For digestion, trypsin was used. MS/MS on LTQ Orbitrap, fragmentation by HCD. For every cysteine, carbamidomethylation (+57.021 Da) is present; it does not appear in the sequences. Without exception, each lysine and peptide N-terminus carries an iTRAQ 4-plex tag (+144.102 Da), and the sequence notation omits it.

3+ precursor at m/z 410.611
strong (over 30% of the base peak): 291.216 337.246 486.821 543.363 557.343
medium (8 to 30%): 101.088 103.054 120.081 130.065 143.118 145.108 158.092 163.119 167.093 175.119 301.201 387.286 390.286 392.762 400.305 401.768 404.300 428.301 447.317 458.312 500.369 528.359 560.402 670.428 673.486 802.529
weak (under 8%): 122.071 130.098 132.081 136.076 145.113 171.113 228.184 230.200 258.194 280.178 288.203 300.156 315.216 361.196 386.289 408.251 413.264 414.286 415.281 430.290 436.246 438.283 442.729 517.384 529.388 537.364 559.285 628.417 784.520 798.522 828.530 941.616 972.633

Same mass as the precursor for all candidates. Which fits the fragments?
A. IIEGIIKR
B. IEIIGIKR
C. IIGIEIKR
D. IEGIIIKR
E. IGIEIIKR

(E)

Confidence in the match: firm, 99%
Ions assigned:
- 143.118: internal GI-CO
- 145.108: intact tag
- 158.092: y(1)-NH3
- 171.113: internal GI
- 175.119: y(1)
- 230.200: a(1)
- 258.194: b(1)
- 300.156: internal GIE
- 315.216: b(2)
- 337.246: y(4)++
- 386.289: internal IK
- 392.762: y(5)-H2O++
- 400.305: a(3)
- 401.768: y(5)++
- 428.301: b(3)
- 430.290: y(2)-NH3
- 447.317: y(2)
- 458.312: y(6)++
- 486.821: y(7)++
- 528.359: b(7)++
- 557.343: b(4)
- 560.402: y(3)
- 628.417: internal EIIK
- 670.428: b(5)
- 673.486: y(4)
- 784.520: y(5)-H2O
- 802.529: y(5)
- 972.633: y(7)